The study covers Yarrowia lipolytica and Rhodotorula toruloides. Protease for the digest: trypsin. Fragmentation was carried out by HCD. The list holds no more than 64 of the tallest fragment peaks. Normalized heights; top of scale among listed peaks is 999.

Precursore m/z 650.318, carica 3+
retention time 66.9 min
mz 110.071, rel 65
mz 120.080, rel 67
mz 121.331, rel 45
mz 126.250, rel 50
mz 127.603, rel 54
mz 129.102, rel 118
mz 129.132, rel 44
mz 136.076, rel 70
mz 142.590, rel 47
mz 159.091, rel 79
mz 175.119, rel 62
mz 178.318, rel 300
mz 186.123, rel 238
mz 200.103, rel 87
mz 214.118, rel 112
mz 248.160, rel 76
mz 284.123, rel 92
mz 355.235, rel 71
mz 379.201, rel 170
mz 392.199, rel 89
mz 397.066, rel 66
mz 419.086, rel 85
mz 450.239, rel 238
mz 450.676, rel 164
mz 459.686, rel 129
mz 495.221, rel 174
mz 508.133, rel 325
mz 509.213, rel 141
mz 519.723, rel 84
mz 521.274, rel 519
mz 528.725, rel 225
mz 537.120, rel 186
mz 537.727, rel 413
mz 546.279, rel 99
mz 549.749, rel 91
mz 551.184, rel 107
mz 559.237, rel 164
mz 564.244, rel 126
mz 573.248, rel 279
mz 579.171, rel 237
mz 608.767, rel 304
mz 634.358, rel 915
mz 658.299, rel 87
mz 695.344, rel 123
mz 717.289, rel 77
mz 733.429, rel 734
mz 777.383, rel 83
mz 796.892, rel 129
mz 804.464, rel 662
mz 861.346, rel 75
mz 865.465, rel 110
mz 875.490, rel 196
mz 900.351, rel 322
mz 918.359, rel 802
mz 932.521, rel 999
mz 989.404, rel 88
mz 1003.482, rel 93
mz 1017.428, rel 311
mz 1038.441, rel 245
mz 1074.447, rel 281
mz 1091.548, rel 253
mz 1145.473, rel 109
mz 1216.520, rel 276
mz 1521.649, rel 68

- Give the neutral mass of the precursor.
  It is 1947.932 Da, since (m/z − 1.00728) × 3 gives that value.

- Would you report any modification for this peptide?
  No reportable modification.

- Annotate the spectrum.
  932.521 = y10, 634.358 = y6, 918.359 = b9, 733.429 = y7, 804.464 = y8, 521.274 = y5, 537.727 = b11++, 900.351 = b9-H2O, 1017.428 = b10, 608.767 = b13++, 1074.447 = b11, 573.248 = b12++, 1216.520 = b13, 450.239 = y4, 528.725 = b11-H2O++, 875.490 = y9, 379.201 = y3, 450.676 = b9-H2O++, 509.213 = b10++, 459.686 = b9++, 564.244 = b12-H2O++, 129.102 = y1-H2O, 214.118 = internal GVG, 1145.473 = b12, 200.103 = internal GAA, 658.299 = b14++, 717.289 = b6, 248.160 = y2, 861.346 = b8, 355.235 = internal AAVI, 136.076 = imm Y, 110.071 = imm H

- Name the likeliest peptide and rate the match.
  1) TYHAEDGSGVGAAVIAAMTK 99%

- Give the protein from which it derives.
  Phosphotransferase (Rt10032_c04g2092, A0A511KDL7, Rhodotorula toruloides), residues 520 to 539 (shared; other genes: 2).

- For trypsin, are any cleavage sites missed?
  None present.

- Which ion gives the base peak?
  The annotation at m/z 932.521 is y10, which stands for the last 10 residues (GAAVIAAMTK), charge 1+.

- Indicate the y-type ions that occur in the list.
  y2, y3, y4, y5, y6, y7, y8, y9 and y10.